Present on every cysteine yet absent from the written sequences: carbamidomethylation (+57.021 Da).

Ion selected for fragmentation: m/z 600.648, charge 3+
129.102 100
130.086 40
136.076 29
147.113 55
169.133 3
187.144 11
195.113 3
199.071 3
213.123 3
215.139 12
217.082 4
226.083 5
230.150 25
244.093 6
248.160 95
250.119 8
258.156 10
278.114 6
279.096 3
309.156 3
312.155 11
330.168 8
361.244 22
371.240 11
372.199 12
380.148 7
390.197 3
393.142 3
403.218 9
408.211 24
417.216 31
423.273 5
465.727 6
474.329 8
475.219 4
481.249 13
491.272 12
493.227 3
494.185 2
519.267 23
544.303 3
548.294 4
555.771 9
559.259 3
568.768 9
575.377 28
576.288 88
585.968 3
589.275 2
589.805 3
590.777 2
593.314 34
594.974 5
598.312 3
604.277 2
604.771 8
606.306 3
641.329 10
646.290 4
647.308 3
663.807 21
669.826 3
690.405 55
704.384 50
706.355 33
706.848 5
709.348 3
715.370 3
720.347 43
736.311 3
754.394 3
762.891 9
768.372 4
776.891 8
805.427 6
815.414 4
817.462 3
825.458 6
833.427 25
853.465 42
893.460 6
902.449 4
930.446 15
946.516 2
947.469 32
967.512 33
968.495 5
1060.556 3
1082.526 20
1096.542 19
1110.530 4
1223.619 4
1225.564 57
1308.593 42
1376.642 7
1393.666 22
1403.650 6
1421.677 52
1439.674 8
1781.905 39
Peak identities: y1 +K (147.113), y2 +T (248.160), y3 +I (361.244), y4 +L (474.329), y5 +T (575.377), y6 +D (690.405), y7 +Y (853.465), y8 +N (967.512), y9 +E (1096.542), b2 +TR (258.156), b3 +N (372.199), b4 +F (519.267), b5 +G (576.288), b6 +K (704.384), b7 +E (833.427), b7++ (417.216), b8 +N (947.469), b9 +Y (1110.530), b9++ (555.771), b10 +D (1225.564), b11++ +T (663.807), b12++ +L (720.347), b13++ +I (776.891), y1-H2O (129.102), y1-NH3 (130.086), y2-H2O (230.150), y12-NH3++ (706.355), y13-H2O++ (762.891), b5-NH3 (559.259), b7-H2O (815.414), b7-H2O++ (408.211), b8-NH3 (930.446), b8-NH3++ (465.727), b10-H2O++ (604.277), b10-NH3++ (604.771), b11-H2O (1308.593), b12-H2O (1421.677), b13-NH3++ (768.372), a4 (491.272), a5 (548.294), a7 (805.427), p-NH3+++ (594.974), TL-CO internal (187.144), DT-H2O internal (199.071), TL internal (215.139), DT internal (217.082), EN-H2O internal (226.083), EN internal (244.093), NY-CO internal (250.119), NY internal (278.114), YD internal (279.096), DTL-H2O internal (312.155), DTL internal (330.168), YDT internal (380.148), NYD internal (393.142), YDTL internal (493.227), NYDT internal (494.185), immonium Y (136.076)
Interpretation: TRNFGKENYDTLITK
P(correct): 99%
Runners-up: -
Molecular formula: C79H126N22O26
Intensity explained: 81%
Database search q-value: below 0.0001
Protein match: Vacuolar protein sorting-associated protein 35 (SMACR_01064, A0A8S8ZM29)
Position in protein: 728-742
Organism: Sordaria macrospora
Precursor neutral mass: 1798.922 Da
Stretches of unproven order: T1-R2

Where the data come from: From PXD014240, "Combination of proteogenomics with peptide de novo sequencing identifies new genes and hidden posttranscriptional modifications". Sample: Sordaria macrospora. Experimental condition: strain: R19027 (wild type); genotype: wild type; genome: PRJNA391581; material: mycelium; time: 7 days; medium: BMM liquid medium; method: trypsin digestion, pH 8. The peptides come from proteins digested with trypsin.